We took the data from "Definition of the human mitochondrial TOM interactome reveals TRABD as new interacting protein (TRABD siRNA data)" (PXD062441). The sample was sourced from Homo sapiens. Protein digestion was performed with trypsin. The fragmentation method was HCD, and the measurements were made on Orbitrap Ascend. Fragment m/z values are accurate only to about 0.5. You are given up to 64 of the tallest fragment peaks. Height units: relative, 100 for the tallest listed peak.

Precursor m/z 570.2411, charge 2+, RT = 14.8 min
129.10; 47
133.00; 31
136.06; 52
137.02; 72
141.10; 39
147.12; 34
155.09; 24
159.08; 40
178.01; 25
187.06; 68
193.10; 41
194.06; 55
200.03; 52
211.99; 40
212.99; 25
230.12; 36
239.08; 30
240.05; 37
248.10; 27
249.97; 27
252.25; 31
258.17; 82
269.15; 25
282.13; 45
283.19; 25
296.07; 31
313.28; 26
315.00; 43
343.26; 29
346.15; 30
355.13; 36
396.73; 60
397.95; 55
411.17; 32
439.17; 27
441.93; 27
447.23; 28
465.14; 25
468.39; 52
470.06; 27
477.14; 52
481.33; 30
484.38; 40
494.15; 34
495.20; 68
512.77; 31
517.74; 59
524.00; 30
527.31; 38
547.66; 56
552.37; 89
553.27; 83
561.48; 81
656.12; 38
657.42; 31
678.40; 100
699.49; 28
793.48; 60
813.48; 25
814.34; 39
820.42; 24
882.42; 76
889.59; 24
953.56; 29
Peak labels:
  355.13 y3 +IGR(+10.01)
  484.38 y4 +E
  678.40 y6 +GH
  793.48 y7 +D
  953.56 y8 +C(+57.02)
  512.77 y9++ +A
  187.06 b2 +DA
  656.12 b6
  159.08 a2
  561.48 precursor-H2O++
Possible identities: {"DAC(+57.02)DGHEIGR(+10.01)": "99%"}
PTMs: carbamidomethylation on C3 and a heavy SILAC label on R10
Formula: C37[13C]6H68N12[15N]4O18S
Precursor error: -2.1 ppm
Share of listed intensity explained: 19%
Cleavages seen: 6 of 9
From protein: Nuclear pore complex protein Nup205 (NUP205, Q92621)
Protein's organism: Homo sapiens
Residues whose order the peaks leave open: G5-H6, I8-R10